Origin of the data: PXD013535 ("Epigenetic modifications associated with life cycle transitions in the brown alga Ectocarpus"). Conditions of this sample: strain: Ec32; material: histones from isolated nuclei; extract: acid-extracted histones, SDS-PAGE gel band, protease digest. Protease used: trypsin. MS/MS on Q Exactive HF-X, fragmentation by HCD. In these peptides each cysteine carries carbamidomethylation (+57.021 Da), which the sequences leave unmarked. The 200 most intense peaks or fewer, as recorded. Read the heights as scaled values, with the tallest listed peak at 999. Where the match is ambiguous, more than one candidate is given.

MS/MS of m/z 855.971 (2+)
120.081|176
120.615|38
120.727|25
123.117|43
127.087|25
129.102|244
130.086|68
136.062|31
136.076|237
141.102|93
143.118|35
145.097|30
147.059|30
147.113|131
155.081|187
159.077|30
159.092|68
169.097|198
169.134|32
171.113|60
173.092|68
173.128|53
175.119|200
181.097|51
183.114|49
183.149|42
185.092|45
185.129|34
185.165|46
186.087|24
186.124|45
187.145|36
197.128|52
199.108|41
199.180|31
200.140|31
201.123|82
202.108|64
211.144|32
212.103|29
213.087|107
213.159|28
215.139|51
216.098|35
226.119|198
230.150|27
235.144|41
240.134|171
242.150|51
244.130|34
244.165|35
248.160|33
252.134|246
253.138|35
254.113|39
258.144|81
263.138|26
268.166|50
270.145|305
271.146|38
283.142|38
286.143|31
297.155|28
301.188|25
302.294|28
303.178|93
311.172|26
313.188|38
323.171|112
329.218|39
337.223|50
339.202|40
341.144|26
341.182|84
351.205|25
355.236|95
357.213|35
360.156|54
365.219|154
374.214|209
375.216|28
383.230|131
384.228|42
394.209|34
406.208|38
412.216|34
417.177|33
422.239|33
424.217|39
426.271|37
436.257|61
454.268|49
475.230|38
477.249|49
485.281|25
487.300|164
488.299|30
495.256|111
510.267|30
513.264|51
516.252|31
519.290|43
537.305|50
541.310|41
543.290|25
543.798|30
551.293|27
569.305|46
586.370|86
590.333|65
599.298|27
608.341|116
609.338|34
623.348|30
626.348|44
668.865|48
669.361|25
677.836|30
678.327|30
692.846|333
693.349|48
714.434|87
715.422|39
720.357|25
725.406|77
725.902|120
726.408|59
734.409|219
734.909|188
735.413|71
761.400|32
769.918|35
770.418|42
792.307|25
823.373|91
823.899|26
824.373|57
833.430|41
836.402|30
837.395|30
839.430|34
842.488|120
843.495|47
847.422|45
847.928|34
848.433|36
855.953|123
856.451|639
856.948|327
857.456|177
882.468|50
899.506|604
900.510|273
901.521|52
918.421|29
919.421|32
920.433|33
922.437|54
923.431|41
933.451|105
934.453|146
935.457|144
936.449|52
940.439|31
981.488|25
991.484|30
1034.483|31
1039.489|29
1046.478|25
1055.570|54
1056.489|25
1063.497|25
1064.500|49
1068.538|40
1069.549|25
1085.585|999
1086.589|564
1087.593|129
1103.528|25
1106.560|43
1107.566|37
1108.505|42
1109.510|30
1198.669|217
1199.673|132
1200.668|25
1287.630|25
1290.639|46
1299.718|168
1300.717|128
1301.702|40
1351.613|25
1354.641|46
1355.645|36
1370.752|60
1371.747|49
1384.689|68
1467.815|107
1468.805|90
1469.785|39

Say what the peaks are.
1085.585 = y9 | 899.506 = y8 | 1086.589 = y9 13C | 270.145 = internal-TAP | 900.510 = y8 13C | 252.134 = internal-TAP-H2O | 734.409 = y13 2+ | 1198.669 = y10 | 374.214 = y3 | 175.119 = y1 | 226.119 = b3-H2O | 169.097 = internal-AP | 734.909 = y13 2+ 13C | 155.081 = b2-H2O | 240.134 = internal-APA | 1299.718 = y11 | 487.300 = y4 | 1199.673 = y10 13C | 383.230 = internal-PATI | 1087.593 = y9 13C2 | 1300.717 = y11 13C | 842.488 = y7 | 725.902 = y13-NH3 2+ | 608.341 = b7-H2O | 323.171 = b4-H2O | 495.256 = b6-H2O | 1467.815 = y13 | 141.102 = internal-AP-CO | 303.178 = y2 | 714.434 = y6 | 586.370 = y5 | 341.182 = b4 | 725.406 = y13-H2O 2+ | 735.413 = y13 2+ 13C2 | 159.092 = imm W | 173.092 = b2 | 1370.752 = y12 | 726.408 = y13-NH3 2+ 13C | 197.128 = internal-TI-H2O | 901.521 = y8 13C2 | 513.264 = b6 | 215.139 = internal-TI | 1371.747 = y12 13C | 843.495 = y7 13C | 569.305 = internal-PATIW | 185.165 = internal-VL-CO | 626.348 = b7 | 770.418 = y14 2+ 13C | 313.188 = a4 | 271.146 = internal-TAP 13C | 187.145 = internal-TI-CO | 769.918 = y14 2+ | 253.138 = internal-TAP-H2O 13C | 185.129 = internal-LA | 394.209 = b5-H2O | 412.216 = b5 | 244.130 = b3 | 488.299 = y4 13C | 145.097 = a2 | 375.216 = y3 13C | 213.159 = internal-VL | 543.290 = y9 2+ | 1200.668 = y10 13C2 | 186.087 = internal-GQ

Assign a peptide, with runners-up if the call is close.
ATAPATIWGQQVLAQR
Probability correct: 99%

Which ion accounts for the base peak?
m/z 1085.585, ion y9, the last 9 residues (WGQQVLAQR), charge 1+.

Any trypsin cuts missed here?
No missed cleavages.

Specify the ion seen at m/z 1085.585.
The m/z 1085.585 peak is y9, meaning the last 9 residues (WGQQVLAQR), charge 1+.